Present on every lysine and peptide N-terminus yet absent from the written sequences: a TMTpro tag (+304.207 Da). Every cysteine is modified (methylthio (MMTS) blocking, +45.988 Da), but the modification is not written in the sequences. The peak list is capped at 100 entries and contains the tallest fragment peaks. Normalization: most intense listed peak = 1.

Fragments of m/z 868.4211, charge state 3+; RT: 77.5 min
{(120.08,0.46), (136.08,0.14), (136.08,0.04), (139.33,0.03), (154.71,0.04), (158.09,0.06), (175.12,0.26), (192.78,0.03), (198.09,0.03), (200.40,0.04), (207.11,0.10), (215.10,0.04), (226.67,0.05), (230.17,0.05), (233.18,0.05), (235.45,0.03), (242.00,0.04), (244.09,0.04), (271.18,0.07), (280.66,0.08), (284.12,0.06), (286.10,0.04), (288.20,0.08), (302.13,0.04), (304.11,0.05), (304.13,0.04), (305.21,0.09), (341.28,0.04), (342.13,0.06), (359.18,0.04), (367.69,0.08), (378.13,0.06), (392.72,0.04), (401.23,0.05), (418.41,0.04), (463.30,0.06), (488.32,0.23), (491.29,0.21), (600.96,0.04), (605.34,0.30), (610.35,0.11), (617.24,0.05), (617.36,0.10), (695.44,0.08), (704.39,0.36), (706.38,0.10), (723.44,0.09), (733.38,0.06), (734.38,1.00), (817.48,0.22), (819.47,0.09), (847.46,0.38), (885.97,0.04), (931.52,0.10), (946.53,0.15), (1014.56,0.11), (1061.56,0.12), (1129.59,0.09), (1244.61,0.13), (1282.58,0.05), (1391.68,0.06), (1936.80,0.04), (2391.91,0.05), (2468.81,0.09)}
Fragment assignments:
175.12  y1 +R
288.20  y2 +L
488.32  y4 +SL
617.36  y5 +E
704.39  y6 +S
817.48  y7 +L
931.52  y8 +N
491.29  b1 +W
605.34  b2 +N
734.38  b3 +E
847.46  b4 +I
946.53  b5 +V
1061.56  b6 +D
158.09  y1-17
271.18  y2-17
1014.56  y9-64
1129.59  y10-64
1244.61  y11-64
1391.68  y12-64
463.30  a1
706.38  a3
819.47  a4
215.10  internal-VD
244.09  internal-NE
284.12  internal-VDS-18
286.10  internal-SES-18
302.13  internal-VDS
304.11  internal-SES
378.13  internal-FDD
120.08  imm(F)
305.21  whole tag
Suggested sequence: WNEIVDSFDDM(ox)NLSESLLR
Confidence: high, 99%
PTMs: oxidation on M11
Mass error: -5.0 ppm
Share of listed intensity explained: 74%
Bonds covered: 13 of 18
Organism: Homo sapiens
Measured neutral mass: 2602.241 Da
Termini: one end was not made by the enzyme

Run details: The sample under study is from Homo sapiens. Sample details: strain: LNCaP; material: nuclear lysate. The proteins had been digested by trypsin. Instrument = Orbitrap Exploris 480; fragmentation = HCD.